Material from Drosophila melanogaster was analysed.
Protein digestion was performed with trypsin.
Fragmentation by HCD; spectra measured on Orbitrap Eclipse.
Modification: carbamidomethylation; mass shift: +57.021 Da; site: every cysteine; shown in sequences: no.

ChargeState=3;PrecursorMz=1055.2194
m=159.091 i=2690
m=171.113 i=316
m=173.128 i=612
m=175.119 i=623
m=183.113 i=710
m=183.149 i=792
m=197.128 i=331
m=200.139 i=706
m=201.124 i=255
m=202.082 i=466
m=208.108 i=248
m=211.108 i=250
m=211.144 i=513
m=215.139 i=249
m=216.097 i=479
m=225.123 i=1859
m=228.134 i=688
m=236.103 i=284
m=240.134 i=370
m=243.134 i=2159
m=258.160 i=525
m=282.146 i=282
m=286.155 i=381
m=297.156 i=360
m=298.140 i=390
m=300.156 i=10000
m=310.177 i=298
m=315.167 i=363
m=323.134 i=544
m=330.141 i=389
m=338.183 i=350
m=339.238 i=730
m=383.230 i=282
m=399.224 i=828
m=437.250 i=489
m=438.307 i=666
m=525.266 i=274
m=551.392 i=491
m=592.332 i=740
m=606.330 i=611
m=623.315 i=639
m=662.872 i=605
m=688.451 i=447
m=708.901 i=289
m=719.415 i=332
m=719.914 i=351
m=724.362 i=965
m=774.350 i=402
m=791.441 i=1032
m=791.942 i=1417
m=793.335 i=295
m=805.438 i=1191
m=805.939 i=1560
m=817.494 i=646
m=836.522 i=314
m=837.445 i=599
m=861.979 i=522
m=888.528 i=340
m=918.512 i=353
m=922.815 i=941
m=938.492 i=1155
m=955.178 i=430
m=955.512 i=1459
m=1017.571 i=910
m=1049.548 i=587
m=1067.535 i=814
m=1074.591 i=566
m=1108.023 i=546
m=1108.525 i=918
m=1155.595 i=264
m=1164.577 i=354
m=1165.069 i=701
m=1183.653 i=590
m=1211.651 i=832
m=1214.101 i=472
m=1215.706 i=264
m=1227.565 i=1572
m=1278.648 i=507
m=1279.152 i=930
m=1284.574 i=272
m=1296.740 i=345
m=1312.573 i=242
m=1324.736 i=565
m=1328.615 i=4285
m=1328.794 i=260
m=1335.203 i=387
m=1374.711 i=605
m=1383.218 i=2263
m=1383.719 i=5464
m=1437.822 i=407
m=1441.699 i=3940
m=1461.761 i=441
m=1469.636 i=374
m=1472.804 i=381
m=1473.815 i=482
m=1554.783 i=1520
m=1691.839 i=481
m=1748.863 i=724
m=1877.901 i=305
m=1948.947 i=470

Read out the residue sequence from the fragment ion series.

The precursor is at m/z 1055.2194, its charge is 3+, and its neutral mass is 3162.636 Da.

From a start of water plus a proton (19.018), the y ions read from the C-terminal end:
y1 175.119: +156.101 = R
y2 338.183: +163.064 = Y
y3 437.250: +99.067 = V
y? 623.315: +186.065 = a gap, perhaps W, or A + D, or E + G
y? 724.362: +101.047 = T
y? 837.445: +113.083 = L/I
y? 938.492: +101.047 = T
y? 1067.535: +129.043 = E
y? 1227.565: +160.030 = C(+57.02)
y? 1328.615: +101.050 = T
y? 1441.699: +113.084 = L/I
y? 1554.783: +113.084 = L/I
y? 1691.839: +137.056 = H
y? 1748.863: +57.024 = G
y? 1877.901: +129.038 = E
y? 1948.947: +71.046 = A
The whole peptide (MH+) lies 1214.70 above the last y ion, matching an unread stretch

Starting from a proton (1.007), the b series reads from the N-terminus:
b2 243.134: +242.127 = a gap, perhaps E + L/I, or K + N
b3 300.156: +57.022 = G
b4 399.224: +99.068 = V
b? 836.522: +437.298 = an unread stretch
b? 1215.706: +379.184 = an unread stretch
b? 1472.804: +257.098 = a gap, perhaps A + W, or C(+57.02) + P, or E + Q

Reading, N- to C-terminus: {242.127}GV{437.298}{379.184}AEGHLLTCETLT{186.065}VYR (unresolved stretches are given as masses). L = Leu or Ile.

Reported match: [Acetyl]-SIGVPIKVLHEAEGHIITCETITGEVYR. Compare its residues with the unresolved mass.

242.127: [Acetyl]-SI, 242.127 by calculation
437.298: PIKV, 437.300 by calculation
379.184: LHE, 379.186 by calculation
186.065: GE, 186.064 by calculation
Its calculated mass is 3162.638 Da, and the precursor gives 3162.636.

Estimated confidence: 99%
Ions assigned:
171.11 IG internal
175.12 y1
183.15 PI-CO internal
197.13 VP internal
211.14 PI internal
215.14 a2
225.12 b2-H2O
243.13 b2
282.15 b3-H2O
300.16 b3
338.18 y2
339.24 PIK internal
399.22 b4
437.25 y3
438.31 VPIK internal
525.27 y9-H2O 2+
551.39 PIKVL internal
623.32 y5
688.45 PIKVLH internal
724.36 y6
805.44 b15 2+
805.94 b15 2+ iso1
836.52 b8
837.45 y7
861.98 b16 2+
938.49 y8
1049.55 prec-NH3 3+
1067.54 y9
1108.02 y19 2+
1108.53 y19 2+ iso1
1155.60 b21-NH3 2+
1164.58 y20 2+
1165.07 y20 2+ iso1
1211.65 b22-H2O 2+
1214.10 y21 2+
1215.71 b11
1227.57 y10
1328.62 y11
1374.71 y24-NH3 2+
1383.22 y24 2+
1383.72 y24 2+ iso1
1441.70 y12
1472.80 b14
1473.82 b14 iso1
1554.78 y13
1691.84 y14
1748.86 y15
1877.90 y16
1948.95 y17